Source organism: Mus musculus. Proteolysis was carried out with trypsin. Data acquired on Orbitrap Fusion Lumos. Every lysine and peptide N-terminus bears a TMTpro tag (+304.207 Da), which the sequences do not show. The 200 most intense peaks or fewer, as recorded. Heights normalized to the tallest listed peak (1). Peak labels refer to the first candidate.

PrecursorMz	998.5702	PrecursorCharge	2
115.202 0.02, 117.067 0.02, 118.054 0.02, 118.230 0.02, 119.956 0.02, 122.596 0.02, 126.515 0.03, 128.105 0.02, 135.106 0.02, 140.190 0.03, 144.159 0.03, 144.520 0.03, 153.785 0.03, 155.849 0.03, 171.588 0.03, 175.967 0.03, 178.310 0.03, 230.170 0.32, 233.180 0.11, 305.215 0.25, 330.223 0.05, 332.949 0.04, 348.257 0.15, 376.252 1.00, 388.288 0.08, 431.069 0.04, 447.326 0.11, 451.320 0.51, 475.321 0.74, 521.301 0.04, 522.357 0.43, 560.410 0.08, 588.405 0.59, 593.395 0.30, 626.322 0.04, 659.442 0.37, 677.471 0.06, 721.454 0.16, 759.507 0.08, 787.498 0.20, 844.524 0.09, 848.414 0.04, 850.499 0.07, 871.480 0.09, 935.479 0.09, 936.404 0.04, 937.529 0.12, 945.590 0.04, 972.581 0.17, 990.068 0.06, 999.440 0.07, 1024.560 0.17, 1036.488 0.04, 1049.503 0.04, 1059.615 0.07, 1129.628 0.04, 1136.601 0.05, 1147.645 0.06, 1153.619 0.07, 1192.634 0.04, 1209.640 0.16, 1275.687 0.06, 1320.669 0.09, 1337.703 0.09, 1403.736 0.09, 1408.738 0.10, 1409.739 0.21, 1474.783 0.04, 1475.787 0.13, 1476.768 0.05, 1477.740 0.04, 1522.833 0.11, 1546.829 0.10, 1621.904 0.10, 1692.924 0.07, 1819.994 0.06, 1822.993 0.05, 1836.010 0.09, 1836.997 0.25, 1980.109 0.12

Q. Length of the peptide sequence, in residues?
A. Peptide length = 14 residues.

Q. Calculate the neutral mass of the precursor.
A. By the relation M = (m/z − 1.00728) × 2, M is 1995.126 Da.

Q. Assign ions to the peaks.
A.
451.320 y1 +K
522.357 y2 +A
593.395 y3 +A
721.454 y4 +Q
850.499 y5 +E
937.529 y6 +S
1024.560 y7 +S
1209.640 y9 +GQ
1337.703 y10 +Q
1408.738 y11 +A
376.252 b1 +A
475.321 b2 +V
588.405 b3 +L
659.442 b4 +A
787.498 b5 +Q
844.524 b6 +G
972.581 b7 +Q
1059.615 b8 +S
1275.687 b10 +SE
1403.736 b11 +Q
1474.783 b12 +A
1320.669 y10-NH3
1129.628 b9-NH3
348.257 a1
447.326 a2
560.410 a3
759.507 a5
305.215 intact tag

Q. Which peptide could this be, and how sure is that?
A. AVLAQGQSSEQAAK
Probability correct: 0.99
Alternatives: none in contention